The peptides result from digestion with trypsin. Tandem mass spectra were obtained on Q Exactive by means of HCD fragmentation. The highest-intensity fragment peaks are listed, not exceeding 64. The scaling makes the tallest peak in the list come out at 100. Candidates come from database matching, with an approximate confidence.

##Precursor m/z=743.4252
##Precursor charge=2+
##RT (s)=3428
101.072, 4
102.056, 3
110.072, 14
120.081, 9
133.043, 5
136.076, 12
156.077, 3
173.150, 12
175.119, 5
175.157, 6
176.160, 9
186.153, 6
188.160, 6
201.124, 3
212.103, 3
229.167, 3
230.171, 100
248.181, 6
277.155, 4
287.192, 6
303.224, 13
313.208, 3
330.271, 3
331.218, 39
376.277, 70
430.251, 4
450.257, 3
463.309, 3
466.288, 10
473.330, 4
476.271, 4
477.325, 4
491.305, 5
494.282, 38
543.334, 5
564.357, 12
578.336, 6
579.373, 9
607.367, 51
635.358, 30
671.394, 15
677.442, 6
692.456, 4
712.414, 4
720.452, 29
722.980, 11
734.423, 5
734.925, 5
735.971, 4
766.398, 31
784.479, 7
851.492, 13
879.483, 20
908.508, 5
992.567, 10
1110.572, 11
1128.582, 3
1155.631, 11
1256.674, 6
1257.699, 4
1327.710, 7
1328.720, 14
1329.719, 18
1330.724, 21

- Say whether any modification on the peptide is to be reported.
  Yes, modified as follows: a TMT 6/10/11-plex tag on the N-terminus and a TMT 6/10/11-plex tag on K9.

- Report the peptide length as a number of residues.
  A total of 9 residues.

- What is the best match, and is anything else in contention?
  #1 (+229.16)-TYLIMGSDK(+229.16): 99%

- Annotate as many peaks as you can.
  136.08	imm Y
230.17	cleaved tag
277.16	internal YL
303.22	a1
331.22	b1
376.28	y1
466.29	a2
476.27	b2-H2O
491.31	y2
494.28	b2
578.34	y3
579.37	a3
607.37	b3
635.36	y4
692.46	a4
720.45	b4
734.42	prec-H2O²⁺
734.93	prec-H2O²⁺ isotope
766.40	y5
851.49	b5
879.48	y6
908.51	b6
992.57	y7
1110.57	b8
1155.63	y8

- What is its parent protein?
  Complement C3 (LOC100700974, A0A669DMD7), residues 1592 to 1600; the same sequence is also encoded elsewhere (other genes: 3).

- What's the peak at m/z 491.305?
  m/z: 491.305 | Ion: y2 | Description: the last 2 residues (DK), charge 1+

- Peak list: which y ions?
  y1, y2, y3, y4, y5, y6, y7 and y8.